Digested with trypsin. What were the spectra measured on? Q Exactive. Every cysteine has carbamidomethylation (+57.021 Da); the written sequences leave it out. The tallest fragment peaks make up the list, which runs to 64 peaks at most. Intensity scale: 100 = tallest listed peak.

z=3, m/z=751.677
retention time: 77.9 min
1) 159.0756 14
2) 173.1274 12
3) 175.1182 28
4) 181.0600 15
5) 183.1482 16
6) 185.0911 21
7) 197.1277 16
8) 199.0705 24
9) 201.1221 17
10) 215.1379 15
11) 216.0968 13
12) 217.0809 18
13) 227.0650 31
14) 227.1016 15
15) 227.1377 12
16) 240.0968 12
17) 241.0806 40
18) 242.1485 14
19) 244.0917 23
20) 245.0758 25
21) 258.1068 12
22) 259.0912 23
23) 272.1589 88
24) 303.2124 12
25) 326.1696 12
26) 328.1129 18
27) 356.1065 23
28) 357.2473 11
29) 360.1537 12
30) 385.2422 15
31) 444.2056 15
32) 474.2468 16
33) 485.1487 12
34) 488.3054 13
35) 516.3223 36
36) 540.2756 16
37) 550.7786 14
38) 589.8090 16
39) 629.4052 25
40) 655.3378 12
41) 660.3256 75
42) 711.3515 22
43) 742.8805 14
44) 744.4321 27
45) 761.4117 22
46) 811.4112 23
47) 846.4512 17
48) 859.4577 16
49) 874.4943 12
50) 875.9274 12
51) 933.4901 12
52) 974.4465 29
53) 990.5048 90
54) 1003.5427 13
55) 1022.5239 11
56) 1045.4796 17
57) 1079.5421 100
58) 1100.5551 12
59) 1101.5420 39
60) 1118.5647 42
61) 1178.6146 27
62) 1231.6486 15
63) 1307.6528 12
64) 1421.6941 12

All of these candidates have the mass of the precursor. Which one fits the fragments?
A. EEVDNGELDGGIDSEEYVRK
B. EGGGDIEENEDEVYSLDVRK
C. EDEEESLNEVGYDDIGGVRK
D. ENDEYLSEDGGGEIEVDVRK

The answer is C. b and y ions with a match: 2 for A, 2 for B, 16 for C and 2 for D.

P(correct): 0.99
Interpreted peaks:
- y(2), 303.2124
- y(5), 516.3223
- y(6), 629.4052
- y(7), 744.4321
- y(8), 859.4577
- y(9), 1022.5239
- y(10), 1079.5421
- y(10)++, 540.2756
- y(11), 1178.6146
- y(11)++, 589.8090
- y(12), 1307.6528
- y(13), 1421.6941
- y(13)++, 711.3515
- y(15)++, 811.4112
- y(16)++, 875.9274
- b(2), 245.0758
- b(2)-H2O, 227.0650
- b(3)-H2O, 356.1065
- b(4)-H2O, 485.1487
- a(2), 217.0809
- int. ESLN, 444.2056